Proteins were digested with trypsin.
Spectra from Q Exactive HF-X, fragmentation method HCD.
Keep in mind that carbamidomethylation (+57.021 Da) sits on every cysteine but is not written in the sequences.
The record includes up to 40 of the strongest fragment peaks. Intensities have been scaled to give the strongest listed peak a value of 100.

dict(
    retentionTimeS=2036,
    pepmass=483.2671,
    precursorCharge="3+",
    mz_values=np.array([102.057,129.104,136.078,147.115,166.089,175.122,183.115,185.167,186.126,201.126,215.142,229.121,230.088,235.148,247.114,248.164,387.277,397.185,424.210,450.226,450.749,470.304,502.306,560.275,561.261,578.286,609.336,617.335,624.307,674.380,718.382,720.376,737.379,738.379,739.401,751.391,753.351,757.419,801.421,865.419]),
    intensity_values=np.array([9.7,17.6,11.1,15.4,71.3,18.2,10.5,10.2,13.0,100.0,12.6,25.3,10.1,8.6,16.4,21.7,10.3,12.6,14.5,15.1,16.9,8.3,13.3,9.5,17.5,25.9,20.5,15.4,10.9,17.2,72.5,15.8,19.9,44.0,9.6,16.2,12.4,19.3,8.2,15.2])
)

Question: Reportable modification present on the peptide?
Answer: None to report.

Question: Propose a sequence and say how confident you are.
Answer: {"KVEIETGIQSDTK": "99%"}

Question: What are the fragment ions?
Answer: {"578.286": "y5", "248.164": "y2", "757.419": "b7", "129.104": "y1-H2O", "561.261": "y5-NH3", "147.115": "y1", "450.226": "y4", "102.057": "Imm-E", "560.275": "y5-H2O", "470.304": "b4"}
Probable second peptide in the scan: VM(ox)TDDVIR (2+), giving y1 175.122, b2 247.114, y3 387.277, y4 502.306, y5 617.335, y6 718.382, y7 865.419